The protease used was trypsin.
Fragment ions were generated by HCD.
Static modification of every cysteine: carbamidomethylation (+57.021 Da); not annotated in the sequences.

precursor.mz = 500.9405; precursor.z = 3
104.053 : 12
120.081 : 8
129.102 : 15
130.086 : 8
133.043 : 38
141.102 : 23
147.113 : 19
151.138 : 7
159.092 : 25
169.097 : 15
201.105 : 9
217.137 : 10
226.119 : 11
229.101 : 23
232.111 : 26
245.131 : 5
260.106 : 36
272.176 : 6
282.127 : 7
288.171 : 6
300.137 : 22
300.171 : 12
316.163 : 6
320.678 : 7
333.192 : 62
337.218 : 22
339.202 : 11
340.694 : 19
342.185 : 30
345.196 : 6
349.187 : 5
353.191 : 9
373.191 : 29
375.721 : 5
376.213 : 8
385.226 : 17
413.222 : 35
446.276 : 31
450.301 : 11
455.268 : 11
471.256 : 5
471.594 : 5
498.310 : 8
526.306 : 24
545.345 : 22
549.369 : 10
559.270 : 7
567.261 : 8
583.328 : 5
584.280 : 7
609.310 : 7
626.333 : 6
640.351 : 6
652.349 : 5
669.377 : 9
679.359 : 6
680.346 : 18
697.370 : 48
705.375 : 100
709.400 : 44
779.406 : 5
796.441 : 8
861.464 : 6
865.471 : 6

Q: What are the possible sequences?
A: APMILNGVCVIWK
Estimated confidence: 0.98

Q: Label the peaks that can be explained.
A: 147.113 is y1 | 333.192 is y2 | 446.276 is y3 | 545.345 is y4 | 705.375 is y5 | 353.191 is y5^2 | 861.464 is y7 | 169.097 is b2 | 300.137 is b3 | 413.222 is b4 | 526.306 is b5 | 640.351 is b6 | 697.370 is b7 | 796.441 is b8 | 129.102 is y1-18 | 130.086 is y1-17 | 316.163 is y2-17 | 282.127 is b3-18 | 679.359 is b7-18 | 680.346 is b7-17 | 779.406 is b8-17 | 141.102 is a2 | 385.226 is a4 | 498.310 is a5 | 669.377 is a7 | 201.105 is int PM-28 | 217.137 is int MI-28 | 229.101 is int PM | 232.111 is int VC-28 | 245.131 is int MI | 260.106 is int VC | 272.176 is int IW-28 | 300.171 is int IW | 342.185 is int PMI | 373.191 is int CVI | 455.268 is int PMIL | 559.270 is int CVIW | 626.333 is int PMILNG | 104.053 is imm M | 133.043 is imm C(cam) | 159.092 is imm W